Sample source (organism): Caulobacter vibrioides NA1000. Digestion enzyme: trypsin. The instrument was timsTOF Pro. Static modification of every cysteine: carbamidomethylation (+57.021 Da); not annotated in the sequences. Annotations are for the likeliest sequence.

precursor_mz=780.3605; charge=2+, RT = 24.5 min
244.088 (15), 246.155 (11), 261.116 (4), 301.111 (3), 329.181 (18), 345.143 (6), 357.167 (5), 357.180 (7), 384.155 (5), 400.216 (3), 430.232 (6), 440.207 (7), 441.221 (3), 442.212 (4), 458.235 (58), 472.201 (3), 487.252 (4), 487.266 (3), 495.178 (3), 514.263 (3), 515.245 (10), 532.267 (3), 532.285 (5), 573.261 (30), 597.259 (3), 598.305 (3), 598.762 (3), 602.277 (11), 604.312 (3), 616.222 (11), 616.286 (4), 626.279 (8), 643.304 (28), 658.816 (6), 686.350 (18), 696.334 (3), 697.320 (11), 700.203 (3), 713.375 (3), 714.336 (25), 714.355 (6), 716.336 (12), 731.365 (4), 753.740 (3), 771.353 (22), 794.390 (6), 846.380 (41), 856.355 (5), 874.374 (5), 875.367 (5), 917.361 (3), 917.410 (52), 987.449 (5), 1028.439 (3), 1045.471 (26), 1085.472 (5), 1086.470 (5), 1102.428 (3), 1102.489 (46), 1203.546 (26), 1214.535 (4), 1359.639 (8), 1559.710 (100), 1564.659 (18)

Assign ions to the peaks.
- 244.088: b3
- 246.155: y2
- 329.181: a4
- 357.180: b4
- 400.216: internal-ITGQ
- 440.207: b5-H2O
- 458.235: y4
- 487.252: a6
- 515.245: b6
- 573.261: y5
- 602.277: y11^2
- 626.279: b7-NH3
- 643.304: b7
- 658.816: y12^2
- 686.350: y6
- 696.334: b8-H2O
- 697.320: b8-NH3
- 714.336: b8
- 716.336: y13^2
- 771.353: parent-H2O^2
- 846.380: y7
- 856.355: b9-H2O
- 874.374: b9
- 917.410: y8
- 987.449: b10
- 1028.439: y9-NH3
- 1045.471: y9
- 1085.472: b11-NH3
- 1086.470: b11-NH3 isotope
- 1102.489: b11
- 1203.546: y11
- 1559.710: parent

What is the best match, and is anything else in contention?
AGDITGQACIDPDAR
Conf.: very strong

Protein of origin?
Probable nicotinate-nucleotide pyrophosphorylase [carboxylating] (CCNA_03009, A0A0H3CB69), residues 26 to 40.